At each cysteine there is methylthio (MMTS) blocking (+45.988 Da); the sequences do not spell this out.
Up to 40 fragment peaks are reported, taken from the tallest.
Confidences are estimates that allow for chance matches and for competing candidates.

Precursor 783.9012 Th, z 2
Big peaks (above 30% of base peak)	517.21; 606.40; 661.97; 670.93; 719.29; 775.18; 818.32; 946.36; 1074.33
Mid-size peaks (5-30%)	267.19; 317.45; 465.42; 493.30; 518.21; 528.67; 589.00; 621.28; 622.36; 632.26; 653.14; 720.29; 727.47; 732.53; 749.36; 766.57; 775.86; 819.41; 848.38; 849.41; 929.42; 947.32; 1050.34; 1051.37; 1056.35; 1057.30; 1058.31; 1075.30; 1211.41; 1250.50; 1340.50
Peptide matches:
- IIEHQQVSDAEAAR (near certain, 99%)
Modified residues: none
Chemical formula: C65H107N21O24
Precursor mass error: +5.1 ppm
Bond coverage: 10 of 13
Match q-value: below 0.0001
Measured neutral mass: 1565.788 Da
Explained peaks: {"517.21": "y5", "632.26": "y6", "719.29": "y7", "818.32": "y8", "946.36": "y9", "1074.33": "y10", "1211.41": "y11", "606.40": "y11^2+", "1340.50": "y12", "670.93": "y12^2+", "727.47": "y13^2+", "493.30": "b4", "621.28": "b5", "749.36": "b6", "848.38": "b7", "1050.34": "b9", "1250.50": "b11", "929.42": "y9-NH3", "1056.35": "y10-H2O", "528.67": "y10-H2O^2+", "775.18": "precursor-H2O^2+", "775.86": "precursor-NH3^2+", "518.21": "y5 13C", "622.36": "b5 13C", "720.29": "y7 13C", "819.41": "y8 13C", "849.41": "b7 13C", "947.32": "y9 13C", "1051.37": "b9 13C", "1075.30": "y10 13C"}

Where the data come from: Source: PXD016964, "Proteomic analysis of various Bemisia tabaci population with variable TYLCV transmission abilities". The sample analysed here came from Bemisia tabaci. Sample details: material: whole adult insects; medium: cotton seedlings. Protease for the digest: trypsin. Mass spectrometer: LTQ Orbitrap Velos. Fragment m/z values are accurate only to about 0.5.